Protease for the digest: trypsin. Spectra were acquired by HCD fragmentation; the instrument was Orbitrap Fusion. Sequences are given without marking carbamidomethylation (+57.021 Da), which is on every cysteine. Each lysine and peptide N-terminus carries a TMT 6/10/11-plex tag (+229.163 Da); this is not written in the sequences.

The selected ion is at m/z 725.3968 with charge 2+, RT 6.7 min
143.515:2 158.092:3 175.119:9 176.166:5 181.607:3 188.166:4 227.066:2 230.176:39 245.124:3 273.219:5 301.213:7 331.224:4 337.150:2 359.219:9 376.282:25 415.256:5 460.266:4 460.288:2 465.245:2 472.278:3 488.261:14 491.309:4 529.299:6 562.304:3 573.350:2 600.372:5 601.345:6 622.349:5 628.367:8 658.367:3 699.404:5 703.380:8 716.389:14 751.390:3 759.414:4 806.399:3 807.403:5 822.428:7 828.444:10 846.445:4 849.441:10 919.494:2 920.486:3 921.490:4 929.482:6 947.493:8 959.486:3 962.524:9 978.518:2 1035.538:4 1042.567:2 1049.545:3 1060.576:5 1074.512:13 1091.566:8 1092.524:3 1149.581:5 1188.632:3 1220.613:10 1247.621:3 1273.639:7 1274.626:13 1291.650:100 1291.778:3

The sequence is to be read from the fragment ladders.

The precursor ion (m/z 725.3968, charge 2+) has a neutral mass of 1448.779 Da.

y series, reading in from the C-terminus, initial value water plus a proton (19.018):
y1 376.282: +357.264 = K(+229.16)
y2 491.309: +115.027 = D
y3 622.349: +131.040 = M
y4 751.390: +129.041 = E
y5 822.428: +71.038 = A
y6 921.490: +99.062 = V
y7 978.518: +57.028 = G
y8 1035.538: +57.020 = G
y9 1149.581: +114.043 = N
From the final y ion to the full peptide (MH+): 300.21 = A with the terminal +229.16

b ladder, read from the N-terminal end, beginning with a proton (1.007):
b1 301.213: +300.206 = A with the terminal +229.16
b2 415.256: +114.043 = N
b3 472.278: +57.022 = G
b4 529.299: +57.021 = G
b5 628.367: +99.068 = V
b6 699.404: +71.037 = A
b7 828.444: +129.040 = E
b8 959.486: +131.042 = M
b9 1074.512: +115.026 = D
From the last b ion to the whole peptide (MH+ - H2O): 357.26 = K(+229.16)

The assignment is ANGGVAEMDK, and calculation gives its mass as 1448.770 Da.

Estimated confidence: confident
Fragment annotation: 273.22 = a1 | 301.21 = b1 | 376.28 = y1 | 415.26 = b2 | 472.28 = b3 | 491.31 = y2 | 529.30 = b4 | 600.37 = a5 | 622.35 = y3 | 628.37 = b5 | 699.40 = b6 | 716.39 = precursor-H2O++ | 751.39 = y4 | 822.43 = y5 | 828.44 = b7 | 921.49 = y6 | 959.49 = b8 | 978.52 = y7 | 1035.54 = y8 | 1074.51 = b9 | 1149.58 = y9